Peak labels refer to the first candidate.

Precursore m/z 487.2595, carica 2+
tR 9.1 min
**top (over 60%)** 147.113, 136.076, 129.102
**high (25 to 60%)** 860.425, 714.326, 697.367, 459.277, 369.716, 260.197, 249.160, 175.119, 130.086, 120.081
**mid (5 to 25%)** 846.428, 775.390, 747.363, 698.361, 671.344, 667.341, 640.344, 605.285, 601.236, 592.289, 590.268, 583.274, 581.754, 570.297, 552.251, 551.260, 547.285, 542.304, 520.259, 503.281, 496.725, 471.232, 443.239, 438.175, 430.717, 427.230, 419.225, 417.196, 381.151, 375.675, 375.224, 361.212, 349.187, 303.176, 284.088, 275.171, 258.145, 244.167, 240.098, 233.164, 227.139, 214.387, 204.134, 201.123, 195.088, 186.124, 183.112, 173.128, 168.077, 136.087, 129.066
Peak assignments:
y1-18: 129.102
y1-17: 130.086
immonium Y: 136.076
y1: 147.113
a2: 249.160
y2: 260.197
y6^2: 349.187
y3: 375.224
internal HQD: 381.151
y7^2: 430.717
internal GHQD: 438.175
a4: 443.239
b4: 471.232
y4: 503.281
y5: 640.344
y6: 697.367
b6: 714.326
y7: 860.425
Sequence: LYGHQDIK (very high, 99%)
Modified residues: none
Molecular formula: C44H68N12O13
Error: +1.6 ppm
Backbone bonds with an ion: 7 of 7
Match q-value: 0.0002
Precursor neutral mass: 972.504 Da

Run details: The peptides come from proteins digested with trypsin. Mass spectrometer: Q Exactive HF. Fragmentation method: HCD.